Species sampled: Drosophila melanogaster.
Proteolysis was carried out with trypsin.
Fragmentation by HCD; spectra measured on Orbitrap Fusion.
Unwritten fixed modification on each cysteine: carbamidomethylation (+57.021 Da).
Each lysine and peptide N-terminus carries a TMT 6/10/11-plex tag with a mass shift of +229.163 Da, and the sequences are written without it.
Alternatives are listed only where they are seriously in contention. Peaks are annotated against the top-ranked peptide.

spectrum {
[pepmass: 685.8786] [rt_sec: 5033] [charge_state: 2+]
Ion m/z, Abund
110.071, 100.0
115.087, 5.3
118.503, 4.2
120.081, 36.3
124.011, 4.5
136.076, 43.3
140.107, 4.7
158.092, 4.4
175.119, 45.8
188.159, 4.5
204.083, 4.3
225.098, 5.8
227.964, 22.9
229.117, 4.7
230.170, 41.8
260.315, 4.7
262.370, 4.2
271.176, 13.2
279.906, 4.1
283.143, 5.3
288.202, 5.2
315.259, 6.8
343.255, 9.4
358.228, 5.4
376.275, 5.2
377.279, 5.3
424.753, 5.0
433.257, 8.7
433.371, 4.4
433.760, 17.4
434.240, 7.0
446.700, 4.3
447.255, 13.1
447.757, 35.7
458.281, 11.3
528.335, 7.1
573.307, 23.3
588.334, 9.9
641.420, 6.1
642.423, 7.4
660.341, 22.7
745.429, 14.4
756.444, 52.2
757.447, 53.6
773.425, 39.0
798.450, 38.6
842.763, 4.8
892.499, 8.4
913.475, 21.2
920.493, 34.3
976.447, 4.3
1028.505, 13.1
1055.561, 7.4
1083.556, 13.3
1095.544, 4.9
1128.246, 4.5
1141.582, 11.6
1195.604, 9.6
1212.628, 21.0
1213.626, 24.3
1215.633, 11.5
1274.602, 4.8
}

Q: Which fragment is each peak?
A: 120.081 -> imm F; 136.076 -> imm Y; 158.092 -> y(1)-NH3; 175.119 -> y(1); 230.170 -> intact tag; 271.176 -> y(2)-NH3; 288.202 -> y(2); 315.259 -> a(1); 343.255 -> b(1); 433.257 -> y(3)-H2O; 434.240 -> y(3)-NH3; 458.281 -> b(2); 573.307 -> b(3); 660.341 -> b(4); 745.429 -> a(5); 773.425 -> b(5); 798.450 -> y(6); 892.499 -> a(6); 913.475 -> y(7); 920.493 -> b(6); 1028.505 -> y(8); 1055.561 -> a(7); 1083.556 -> b(7)

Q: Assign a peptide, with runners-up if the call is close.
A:
- LDDSLFYLR	99%

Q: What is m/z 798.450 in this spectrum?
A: At m/z 798.450: y(6), corresponding to the last 6 residues (SLFYLR), charge 1+.